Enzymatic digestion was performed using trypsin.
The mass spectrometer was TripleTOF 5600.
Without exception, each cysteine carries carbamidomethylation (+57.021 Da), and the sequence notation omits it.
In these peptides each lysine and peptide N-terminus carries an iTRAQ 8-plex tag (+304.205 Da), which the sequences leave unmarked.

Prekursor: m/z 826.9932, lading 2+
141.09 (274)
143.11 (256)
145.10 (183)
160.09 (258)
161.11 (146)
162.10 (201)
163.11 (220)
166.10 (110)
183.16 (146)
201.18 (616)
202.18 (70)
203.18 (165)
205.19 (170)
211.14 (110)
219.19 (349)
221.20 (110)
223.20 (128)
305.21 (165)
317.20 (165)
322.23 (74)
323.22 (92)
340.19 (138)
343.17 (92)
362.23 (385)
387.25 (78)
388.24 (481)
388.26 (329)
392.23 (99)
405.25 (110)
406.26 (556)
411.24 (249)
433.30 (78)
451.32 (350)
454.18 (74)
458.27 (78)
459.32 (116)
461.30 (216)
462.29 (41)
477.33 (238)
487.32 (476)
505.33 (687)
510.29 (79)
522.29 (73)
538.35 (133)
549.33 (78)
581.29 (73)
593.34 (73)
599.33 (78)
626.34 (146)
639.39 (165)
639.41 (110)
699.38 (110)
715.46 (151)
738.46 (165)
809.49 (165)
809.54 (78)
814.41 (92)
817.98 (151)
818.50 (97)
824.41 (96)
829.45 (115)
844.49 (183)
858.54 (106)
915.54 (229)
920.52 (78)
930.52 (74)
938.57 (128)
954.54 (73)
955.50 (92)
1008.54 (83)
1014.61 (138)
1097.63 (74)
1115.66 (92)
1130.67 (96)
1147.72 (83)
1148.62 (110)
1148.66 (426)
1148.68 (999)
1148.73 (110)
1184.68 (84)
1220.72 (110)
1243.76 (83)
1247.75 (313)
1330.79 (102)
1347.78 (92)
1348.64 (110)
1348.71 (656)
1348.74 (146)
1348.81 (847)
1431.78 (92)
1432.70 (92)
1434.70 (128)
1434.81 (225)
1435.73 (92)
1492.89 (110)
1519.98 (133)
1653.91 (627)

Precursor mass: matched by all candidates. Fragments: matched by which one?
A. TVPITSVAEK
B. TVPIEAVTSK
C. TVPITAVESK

Choice B (TVPIEAVTSK). Ion types: b and y; matched: 6 for A, 14 for B and 8 for C.

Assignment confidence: fairly confident
Fragment annotation: {"y1": 451.32, "y2": 538.35, "y3": 639.41, "y4": 738.46, "y5^2": 405.25, "y8": 1148.68, "y9": 1247.75, "b1": 406.26, "b2": 505.33, "b4": 715.46, "b5": 844.49, "b6": 915.54, "b7": 1014.61, "b8": 1115.66, "y6-18": 920.52, "y8-18": 1130.67, "b2-18": 487.32, "b8-18": 1097.63, "b9-18": 1184.68, "a2": 477.33, "precursor-17^2": 818.50, "int PIEAV": 510.29, "whole tag": 305.21}